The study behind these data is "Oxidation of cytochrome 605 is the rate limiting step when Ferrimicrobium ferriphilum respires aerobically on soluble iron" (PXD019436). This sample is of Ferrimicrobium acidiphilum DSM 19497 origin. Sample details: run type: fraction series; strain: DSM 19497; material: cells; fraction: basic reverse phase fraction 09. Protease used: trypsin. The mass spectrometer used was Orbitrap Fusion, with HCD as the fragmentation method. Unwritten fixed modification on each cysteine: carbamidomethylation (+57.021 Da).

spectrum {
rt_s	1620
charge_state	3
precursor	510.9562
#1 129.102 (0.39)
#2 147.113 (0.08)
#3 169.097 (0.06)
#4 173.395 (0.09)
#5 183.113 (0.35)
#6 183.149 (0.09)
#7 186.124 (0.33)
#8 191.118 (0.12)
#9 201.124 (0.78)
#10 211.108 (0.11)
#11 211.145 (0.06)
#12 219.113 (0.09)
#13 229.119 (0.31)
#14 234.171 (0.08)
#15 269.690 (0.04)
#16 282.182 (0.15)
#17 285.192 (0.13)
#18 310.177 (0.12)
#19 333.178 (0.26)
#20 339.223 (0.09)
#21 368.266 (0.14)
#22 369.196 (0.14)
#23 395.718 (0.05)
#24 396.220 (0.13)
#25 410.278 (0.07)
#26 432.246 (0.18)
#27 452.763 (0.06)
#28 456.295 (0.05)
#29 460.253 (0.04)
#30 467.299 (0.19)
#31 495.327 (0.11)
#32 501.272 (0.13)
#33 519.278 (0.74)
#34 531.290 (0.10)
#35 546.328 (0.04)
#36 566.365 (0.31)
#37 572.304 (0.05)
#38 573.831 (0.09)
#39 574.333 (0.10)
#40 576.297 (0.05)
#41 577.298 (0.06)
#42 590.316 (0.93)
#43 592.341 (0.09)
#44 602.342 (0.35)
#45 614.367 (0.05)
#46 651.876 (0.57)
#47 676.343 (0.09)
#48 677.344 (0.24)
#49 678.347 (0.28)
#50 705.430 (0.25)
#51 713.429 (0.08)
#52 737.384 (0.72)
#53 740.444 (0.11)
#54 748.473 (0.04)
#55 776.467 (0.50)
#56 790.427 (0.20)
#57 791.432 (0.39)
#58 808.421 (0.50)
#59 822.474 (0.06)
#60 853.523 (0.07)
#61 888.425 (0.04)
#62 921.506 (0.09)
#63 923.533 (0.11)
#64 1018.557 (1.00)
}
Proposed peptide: EVVGKPIAFASVGEK
Reliability: secure, 99%
Modified residues: none
Molecular formula: C70H115N17O21
Mass error: +0.9 ppm
Explained intensity: 72%
Bonds covered: 12 of 14
Source protein: Signal recognition particle protein (ffh, A0A0D8FVN2)
Taxon: Ferrimicrobium acidiphilum
Annotation: {"147.113": "y(1)", "333.178": "y(3)", "432.246": "y(4)", "519.278": "y(5)", "590.316": "y(6)", "737.384": "y(7)", "369.196": "y(7)++", "808.421": "y(8)", "921.506": "y(9)", "1018.557": "y(10)", "573.831": "y(11)++", "602.342": "y(12)++", "651.876": "y(13)++", "229.119": "b(2)", "129.102": "y(1)-H2O", "501.272": "y(5)-H2O", "572.304": "y(6)-H2O", "211.108": "b(2)-H2O", "310.177": "b(3)-H2O", "592.341": "b(6)-H2O", "705.430": "b(7)-H2O", "776.467": "b(8)-H2O", "923.533": "b(9)-H2O", "201.124": "a(2)", "183.149": "int. PI-CO", "186.124": "int. GK", "191.118": "int. AF-CO", "211.145": "int. PI", "219.113": "int. AF", "282.182": "int. PIA", "285.192": "int. VGK", "410.278": "int. KPIA", "574.333": "y(11)++ M+1"}